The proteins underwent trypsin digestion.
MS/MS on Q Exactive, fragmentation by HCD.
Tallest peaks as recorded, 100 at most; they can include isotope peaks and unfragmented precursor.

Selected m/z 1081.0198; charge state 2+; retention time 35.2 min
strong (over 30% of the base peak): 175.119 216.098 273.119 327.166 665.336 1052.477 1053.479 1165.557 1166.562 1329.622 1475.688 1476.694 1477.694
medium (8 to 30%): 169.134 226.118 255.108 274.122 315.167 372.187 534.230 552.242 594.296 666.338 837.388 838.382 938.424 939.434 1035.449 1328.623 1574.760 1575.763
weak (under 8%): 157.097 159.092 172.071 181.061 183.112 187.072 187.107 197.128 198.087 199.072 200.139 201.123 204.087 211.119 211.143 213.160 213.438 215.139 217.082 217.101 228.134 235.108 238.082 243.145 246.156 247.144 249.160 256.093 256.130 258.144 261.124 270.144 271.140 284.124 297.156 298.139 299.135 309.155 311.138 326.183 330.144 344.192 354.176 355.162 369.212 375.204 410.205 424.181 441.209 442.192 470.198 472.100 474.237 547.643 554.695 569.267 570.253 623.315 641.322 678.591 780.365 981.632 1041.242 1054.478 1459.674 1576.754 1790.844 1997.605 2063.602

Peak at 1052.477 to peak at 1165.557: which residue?
The gap comes to 113.080. The residue that fits is leucine or isoleucine (L/I), residue mass 113.084.

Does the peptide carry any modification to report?
No, none.

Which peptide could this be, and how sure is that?
1) TNGVSQVFYLNTGDASNFAR, probability 99%

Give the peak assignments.
216.098 b(2); 273.119 b(3); 1476.694 y(13) isotope; 665.336 y(6); 1475.688 y(13); 1052.477 y(10); 175.119 y(1); 1165.557 y(11); 1053.479 y(10) isotope; 1477.694 y(13) 2nd isotope; 1329.622 y(12) isotope; 1166.562 y(11) isotope; 1328.623 y(12); 315.167 internal-VSQ; 666.338 y(6) isotope; 1575.763 y(14) isotope; 372.187 b(4); 837.388 y(8); 1574.760 y(14); 938.424 y(9); 255.108 b(3)-H2O; 274.122 b(3) isotope; 1035.449 y(10)-NH3; 594.296 y(5); 344.192 a(4); 157.097 internal-GV; 1576.754 y(14) 2nd isotope; 780.365 y(7); 569.267 b(6)-H2O; 256.093 b(3)-NH3; 246.156 y(2); 199.072 b(2)-NH3; 354.176 b(4)-H2O; 355.162 b(4)-NH3; 228.134 internal-QV; 1054.478 y(10) 2nd isotope; 410.205 internal-VFY; 172.071 internal-NG; 200.139 internal-QV-CO; 570.253 b(6)-NH3; 441.209 b(5)-H2O; 375.204 internal-QVF; 198.087 b(2)-H2O; 311.138 internal-FY; 271.140 internal-NGV; 297.156 internal-VSQ-H2O; 217.101 b(2) isotope; 187.072 internal-DA; 247.144 internal-VF; 442.192 b(5)-NH3; 187.107 internal-VS

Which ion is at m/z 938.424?
m/z: 938.424 | Ion: y(9) | Description: the last 9 residues (TGDASNFAR), charge 1+

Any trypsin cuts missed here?
No site was missed.

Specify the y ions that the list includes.
y1, y2, y5, y6, y7, y8, y9, y10, y11, y12, y13 and y14.

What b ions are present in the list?
b2, b3 and b4.